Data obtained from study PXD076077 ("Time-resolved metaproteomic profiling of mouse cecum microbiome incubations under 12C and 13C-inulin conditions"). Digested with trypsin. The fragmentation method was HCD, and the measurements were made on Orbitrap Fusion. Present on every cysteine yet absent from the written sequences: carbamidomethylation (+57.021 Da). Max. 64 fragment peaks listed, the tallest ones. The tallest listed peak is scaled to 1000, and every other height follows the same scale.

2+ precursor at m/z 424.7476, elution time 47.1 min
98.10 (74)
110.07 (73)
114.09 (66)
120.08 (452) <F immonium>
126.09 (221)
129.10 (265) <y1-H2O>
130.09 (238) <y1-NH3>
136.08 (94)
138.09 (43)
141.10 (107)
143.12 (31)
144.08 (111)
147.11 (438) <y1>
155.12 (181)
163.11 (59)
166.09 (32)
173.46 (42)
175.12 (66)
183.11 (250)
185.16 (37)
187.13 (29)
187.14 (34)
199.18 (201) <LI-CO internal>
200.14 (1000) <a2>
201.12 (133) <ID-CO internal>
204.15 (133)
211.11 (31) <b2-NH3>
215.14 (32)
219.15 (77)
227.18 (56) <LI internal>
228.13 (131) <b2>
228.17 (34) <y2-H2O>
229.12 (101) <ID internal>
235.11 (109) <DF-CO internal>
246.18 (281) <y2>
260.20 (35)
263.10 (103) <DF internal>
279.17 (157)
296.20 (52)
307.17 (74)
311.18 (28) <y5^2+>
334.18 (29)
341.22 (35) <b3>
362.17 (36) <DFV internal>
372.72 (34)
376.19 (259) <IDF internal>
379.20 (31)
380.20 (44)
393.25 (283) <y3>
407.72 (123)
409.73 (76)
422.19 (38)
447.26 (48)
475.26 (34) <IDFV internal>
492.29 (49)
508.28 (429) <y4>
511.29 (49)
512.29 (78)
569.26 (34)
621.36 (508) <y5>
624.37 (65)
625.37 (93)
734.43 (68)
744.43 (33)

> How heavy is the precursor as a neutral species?
847.481 Da, obtained as 2 × (m/z − 1.00728).

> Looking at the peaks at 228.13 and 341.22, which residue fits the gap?
Measured gap 113.09 versus residue mass 113.08: a match to leucine or isoleucine (L/I).

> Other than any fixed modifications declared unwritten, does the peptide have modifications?
The answer is no.

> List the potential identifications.
NLIDFVK [firm, 99%]

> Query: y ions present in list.
y1, y2, y3, y4 and y5.

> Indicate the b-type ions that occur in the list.
b2 and b3.

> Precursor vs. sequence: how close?
Referenced to the computed m/z of 424.7475, the error is +0.3 ppm.

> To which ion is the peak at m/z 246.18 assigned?
The ion observed at m/z 246.18 is y2. It represents the last 2 residues (VK), charge 1+.